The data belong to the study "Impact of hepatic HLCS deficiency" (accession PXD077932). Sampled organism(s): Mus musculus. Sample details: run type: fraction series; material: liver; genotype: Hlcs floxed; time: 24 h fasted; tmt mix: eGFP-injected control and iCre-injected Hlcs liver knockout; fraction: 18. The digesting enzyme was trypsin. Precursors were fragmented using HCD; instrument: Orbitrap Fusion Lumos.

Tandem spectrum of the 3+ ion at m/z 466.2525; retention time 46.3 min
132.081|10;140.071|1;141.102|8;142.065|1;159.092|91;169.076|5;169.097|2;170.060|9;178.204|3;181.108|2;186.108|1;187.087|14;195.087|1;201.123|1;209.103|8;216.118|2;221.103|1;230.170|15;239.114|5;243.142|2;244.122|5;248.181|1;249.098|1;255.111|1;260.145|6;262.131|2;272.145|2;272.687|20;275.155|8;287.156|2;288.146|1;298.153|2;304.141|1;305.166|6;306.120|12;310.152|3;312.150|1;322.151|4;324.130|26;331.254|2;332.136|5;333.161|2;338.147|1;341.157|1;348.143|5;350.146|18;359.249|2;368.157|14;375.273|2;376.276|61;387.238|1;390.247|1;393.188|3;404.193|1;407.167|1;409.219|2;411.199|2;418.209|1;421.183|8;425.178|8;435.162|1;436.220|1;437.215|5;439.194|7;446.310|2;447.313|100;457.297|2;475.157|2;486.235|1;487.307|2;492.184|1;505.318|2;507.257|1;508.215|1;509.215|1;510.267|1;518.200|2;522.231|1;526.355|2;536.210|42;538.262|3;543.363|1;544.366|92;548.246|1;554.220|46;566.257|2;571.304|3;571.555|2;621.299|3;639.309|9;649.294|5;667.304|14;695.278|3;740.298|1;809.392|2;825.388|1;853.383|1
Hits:
* ETHADLWPAK[TMT6plex], 99%
Modified residues: a TMT 6/10/11-plex tag on K10
Monoisotopic mass: 1395.7350 Da
Mass error: +0.5 ppm
Backbone bonds with an ion: 7 of 9
Protein's organism: Mus musculus
Measured neutral mass: 1395.736 Da
Order not fixed by the main ion series: E1-H3
Peak labels: internal-PA-CO 141.102, W immonium 159.092, internal-PA 169.097, internal-HA-CO 181.108, internal-HA 209.103, internal-TH-H2O 221.103, intact tag 230.170, internal-TH 239.114, y3²⁺ 272.687, internal-THA 310.152, internal-HAD 324.130, b3-H2O 350.146, y1-NH3 359.249, b3 368.157, y1 376.276, a4 411.199, b4-H2O 421.183, internal-THAD 425.178, internal-HADL 437.215, b4 439.194, y2 447.313, internal-ADLW 486.235, y3-H2O 526.355, b5-H2O 536.210, y3 544.366, b5 554.220, a6 639.309, b6-H2O 649.294, b6 667.304, a7 825.388, b7 853.383